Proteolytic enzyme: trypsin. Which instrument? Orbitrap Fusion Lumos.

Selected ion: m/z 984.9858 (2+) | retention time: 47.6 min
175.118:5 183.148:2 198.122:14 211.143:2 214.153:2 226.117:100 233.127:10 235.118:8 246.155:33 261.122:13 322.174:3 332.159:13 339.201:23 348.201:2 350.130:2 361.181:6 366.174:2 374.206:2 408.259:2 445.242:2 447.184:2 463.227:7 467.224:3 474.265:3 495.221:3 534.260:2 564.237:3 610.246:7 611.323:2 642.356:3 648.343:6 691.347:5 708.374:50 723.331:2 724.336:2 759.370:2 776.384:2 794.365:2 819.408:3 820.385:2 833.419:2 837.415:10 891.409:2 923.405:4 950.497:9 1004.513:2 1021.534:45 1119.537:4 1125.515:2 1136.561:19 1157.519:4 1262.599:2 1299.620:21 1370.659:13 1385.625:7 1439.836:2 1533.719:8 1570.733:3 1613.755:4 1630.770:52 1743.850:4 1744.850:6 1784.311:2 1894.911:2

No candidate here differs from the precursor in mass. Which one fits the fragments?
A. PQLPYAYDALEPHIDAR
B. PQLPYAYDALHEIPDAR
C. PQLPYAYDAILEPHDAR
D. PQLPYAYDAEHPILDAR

It is A, PQLPYAYDALEPHIDAR. The number of matched b and y ions is 18 for A, 15 for B, 16 for C and 15 for D.

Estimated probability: 99%
Assigned peaks: 175.118 y1 | 183.148 int LP-CO | 198.122 a2 | 211.143 int LP | 226.117 b2 | 233.127 int PY-CO | 235.118 int PH | 246.155 y2 | 261.122 int PY | 322.174 b3-NH3 | 332.159 int PYA | 339.201 b3 | 348.201 int PHI | 350.130 int AYD | 361.181 y3 | 366.174 int HID | 374.206 int LPY | 445.242 int LPYA | 463.227 int PHID | 474.265 y4 | 495.221 int PYAY | 534.260 int PHIDA | 610.246 int PYAYD | 611.323 y5 | 691.347 y6-NH3 | 708.374 y6 | 819.408 y7-H2O | 820.385 y7-NH3 | 833.419 b7 | 837.415 y7 | 950.497 y8 | 1004.513 y9-NH3 | 1021.534 y9 | 1119.537 y10-NH3 | 1136.561 y10 | 1299.620 y11 | 1370.659 y12 | 1533.719 y13 | 1613.755 y14-NH3 | 1630.770 y14 | 1743.850 y15 | 1744.850 y15 M+1